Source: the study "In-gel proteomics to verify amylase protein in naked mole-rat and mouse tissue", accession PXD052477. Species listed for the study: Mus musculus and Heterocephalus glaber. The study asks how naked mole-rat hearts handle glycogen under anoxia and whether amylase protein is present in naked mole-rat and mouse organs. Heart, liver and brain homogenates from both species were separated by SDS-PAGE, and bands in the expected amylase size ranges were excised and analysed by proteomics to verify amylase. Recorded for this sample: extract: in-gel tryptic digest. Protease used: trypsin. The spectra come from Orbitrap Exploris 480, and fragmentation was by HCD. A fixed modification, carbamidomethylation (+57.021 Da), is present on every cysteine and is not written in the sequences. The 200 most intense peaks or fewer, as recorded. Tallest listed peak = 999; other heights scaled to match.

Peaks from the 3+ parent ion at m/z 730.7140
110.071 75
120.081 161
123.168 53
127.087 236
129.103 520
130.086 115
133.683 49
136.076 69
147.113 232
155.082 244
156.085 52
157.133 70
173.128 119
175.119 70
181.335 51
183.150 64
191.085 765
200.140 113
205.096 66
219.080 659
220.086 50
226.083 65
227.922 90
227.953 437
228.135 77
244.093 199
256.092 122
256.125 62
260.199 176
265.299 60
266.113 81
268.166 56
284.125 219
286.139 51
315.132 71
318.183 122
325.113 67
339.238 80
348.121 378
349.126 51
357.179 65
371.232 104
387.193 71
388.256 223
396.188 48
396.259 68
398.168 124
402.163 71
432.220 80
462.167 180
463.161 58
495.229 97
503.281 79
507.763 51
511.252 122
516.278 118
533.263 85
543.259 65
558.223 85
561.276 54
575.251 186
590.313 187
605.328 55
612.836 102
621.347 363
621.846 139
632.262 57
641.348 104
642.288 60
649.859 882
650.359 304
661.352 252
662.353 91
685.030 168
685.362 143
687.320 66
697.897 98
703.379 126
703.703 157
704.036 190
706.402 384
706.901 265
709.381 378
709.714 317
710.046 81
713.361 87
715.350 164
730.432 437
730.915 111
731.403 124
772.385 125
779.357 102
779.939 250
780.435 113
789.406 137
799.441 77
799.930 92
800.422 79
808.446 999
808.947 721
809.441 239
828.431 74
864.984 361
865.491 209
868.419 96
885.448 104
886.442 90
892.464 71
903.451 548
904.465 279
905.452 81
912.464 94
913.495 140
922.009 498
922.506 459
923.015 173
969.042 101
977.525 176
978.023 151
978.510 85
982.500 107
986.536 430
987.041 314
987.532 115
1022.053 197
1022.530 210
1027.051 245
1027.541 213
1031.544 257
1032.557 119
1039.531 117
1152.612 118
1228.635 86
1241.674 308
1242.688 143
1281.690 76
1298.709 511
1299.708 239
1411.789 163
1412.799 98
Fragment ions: y1+ +K = 147.11 | y2+ +I = 260.20 | y3+ +Q = 388.26 | y4+ +D = 503.28 | y5+ +S = 590.31 | y6+ +A = 661.35 | y7+ +Q = 789.41 | y8+ +N = 903.45 | y9+ +K = 1031.54 | y9++ = 516.28 | y11+ +PL = 1241.67 | y11++ = 621.35 | y12+ +G = 1298.71 | y12++ = 649.86 | y13+ +L = 1411.79 | y13++ = 706.40 | y14++ +F = 779.94 | y15++ +G = 808.45 | y16++ +L = 864.98 | y17++ +N = 922.01 | y18++ +E = 986.54 | y19++ +A = 1022.05 | b2+ +M[Oxidation]A = 219.08 | b3+ +E = 348.12 | b4+ +N = 462.17 | b5+ +L = 575.25 | b6+ +G = 632.26 | b19++ = 1022.53 | y1-H2O+ = 129.10 | y1-NH3+ = 130.09 | y3-NH3+ = 371.23 | y7-NH3+ = 772.39 | y8-H2O+ = 885.45 | y9-NH3++ = 507.76 | y11-NH3++ = 612.84 | y12-NH3+ = 1281.69 | y12-NH3++ = 641.35 | y13-NH3++ = 697.90 | y15-H2O++ = 799.44 | y15-NH3++ = 799.93 | y17-NH3++ = 913.50 | y18-H2O++ = 977.53 | b2-CH4SO+ = 155.08 | b3-CH4SO+ = 284.13 | b4-CH4SO+ = 398.17 | b5-CH4SO+ = 511.25 | b5-NH3+ = 558.22 | b8-CH4SO+ = 828.43 | b10-CH4SO+ = 982.50 | a2+ = 191.09 | parent-CH4SO+++ = 709.38 | int. NL-CO = 200.14 | int. GF = 205.10 | int. EN-H2O = 226.08 | int. NL = 228.14 | int. EN = 244.09 | int. LGP = 268.17 | int. AEN = 315.13 | int. LGF = 318.18 | int. PLK = 339.24 | int. ENL = 357.18 | int. GPLK = 396.26 | int. QASD = 402.16 | imm. F = 120.08 | b2-CH4SO+ isotope = 156.09 | b3+ isotope = 349.13 | y11++ isotope = 621.85 | y12++ isotope = 650.36 | y6+ isotope = 662.35 | y13++ isotope = 706.90 | parent-CH4SO+++ isotope = 709.71 | parent-CH4SO+++ 2nd isotope = 710.05 | y14++ isotope = 780.44 | y15++ isotope = 808.95 | y16++ isotope = 865.49 | y17++ isotope = 922.51 | y17++ 2nd isotope = 923.02 | y18-H2O++ isotope = 978.02 | y18++ isotope = 987.04 | y11+ isotope = 1242.69 | y12+ isotope = 1299.71 | y13+ isotope = 1412.80
Top candidate: M[Oxidation]AENLGFLGPLKNQASDQIK (prob. 99%)
Share of listed intensity explained: 73%
Residues the ladder does not order: P10-L11